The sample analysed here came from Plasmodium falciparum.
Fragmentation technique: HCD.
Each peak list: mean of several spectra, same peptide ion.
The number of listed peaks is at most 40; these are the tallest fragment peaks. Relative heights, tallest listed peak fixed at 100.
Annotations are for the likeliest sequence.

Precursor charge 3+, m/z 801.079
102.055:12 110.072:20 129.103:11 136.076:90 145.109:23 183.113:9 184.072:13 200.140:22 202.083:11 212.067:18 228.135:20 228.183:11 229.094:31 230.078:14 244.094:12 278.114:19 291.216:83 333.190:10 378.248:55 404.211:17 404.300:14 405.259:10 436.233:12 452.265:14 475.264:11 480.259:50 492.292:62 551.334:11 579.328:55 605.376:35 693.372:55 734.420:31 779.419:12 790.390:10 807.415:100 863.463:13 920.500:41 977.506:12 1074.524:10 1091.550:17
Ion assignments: 291.216 -> y1, 378.248 -> y2, 492.292 -> y3, 605.376 -> y4, 734.420 -> y5, 863.463 -> y6, 977.506 -> y7, 1091.550 -> y8, 333.190 -> b2, 480.259 -> b3, 579.328 -> b4, 693.372 -> b5, 807.415 -> b6, 920.500 -> b7, 475.264 -> y3-17, 1074.524 -> y8-17, 790.390 -> b6-17, 452.265 -> a3, 551.334 -> a4, 779.419 -> a6, 184.072 -> int NS-18, 200.140 -> int NI-28, 202.083 -> int NS, 228.135 -> int NI, 229.094 -> int NN, 244.094 -> int NE, 278.114 -> int YN, 102.055 -> immonium E, 136.076 -> immonium Y, 145.109 -> tag ion
Potential peptides:
- [+144.1021]-STFVNNIYNINNEEINSK[+144.1021], 99%
Modified residues: an iTRAQ 4-plex tag on the N-terminus and an iTRAQ 4-plex tag on K18
Molecular formula: C99[13C]6H165N27[15N]2O35
Share of listed intensity explained: 87%
Cleavages seen: 14 of 17
Residues the ladder does not order: S1-T2, Y8-I10